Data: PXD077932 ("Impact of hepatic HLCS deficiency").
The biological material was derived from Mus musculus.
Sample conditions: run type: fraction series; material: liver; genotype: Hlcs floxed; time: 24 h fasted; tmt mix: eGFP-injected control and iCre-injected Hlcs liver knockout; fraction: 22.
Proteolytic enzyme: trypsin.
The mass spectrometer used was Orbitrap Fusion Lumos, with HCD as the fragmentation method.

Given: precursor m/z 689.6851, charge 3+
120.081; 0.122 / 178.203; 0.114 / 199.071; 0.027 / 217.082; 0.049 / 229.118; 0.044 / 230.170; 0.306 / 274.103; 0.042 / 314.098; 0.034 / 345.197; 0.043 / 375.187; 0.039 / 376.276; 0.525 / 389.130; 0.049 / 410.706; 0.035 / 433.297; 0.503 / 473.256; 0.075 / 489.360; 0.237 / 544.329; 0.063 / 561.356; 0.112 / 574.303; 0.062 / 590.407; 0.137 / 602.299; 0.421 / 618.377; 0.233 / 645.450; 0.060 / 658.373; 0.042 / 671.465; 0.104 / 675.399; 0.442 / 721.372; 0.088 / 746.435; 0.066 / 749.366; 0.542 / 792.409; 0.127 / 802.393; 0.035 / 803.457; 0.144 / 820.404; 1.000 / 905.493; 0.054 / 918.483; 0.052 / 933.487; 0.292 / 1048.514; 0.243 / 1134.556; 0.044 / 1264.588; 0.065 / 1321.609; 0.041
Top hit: (+229.16)-DQEFAIDTN(+0.98)GAGGQGK(+229.16)
Assignment confidence: 0.99
Modifications: a TMT 6/10/11-plex tag on the N-terminus, deamidation on N9 and a TMT 6/10/11-plex tag on K16; Theoretical neutral mass: 2066.0322 Da; Precursor error: +0.6 ppm; Intensity explained: 89%; Cleavages seen: 15 of 15; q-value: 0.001; Protein: Filamin-B (Flnb, Q80X90); Species: Mus musculus; Stretches of unproven order: none
Labelled peaks: Imm-F 120.081, int(DT-H2O) 199.071, int(DT) 217.082, int(ID) 229.118, intact tag 230.170, int(TN(+0.98)G) 274.103, b1 345.197, y1 376.276, int(DTN(+0.98)G) 389.130, y2 433.297, b2 473.256, y3-NH3 544.329, y3 561.356, a3 574.303, b3 602.299, y4 618.377, y5-NH3 658.373, y5 675.399, a4 721.372, y6 746.435, b4 749.366, a5 792.409, b5-H2O 802.393, y7 803.457, b5 820.404, a6 905.493, y8 918.483, b6 933.487, b7 1048.514, y10 1134.556, b9 1264.588, b10 1321.609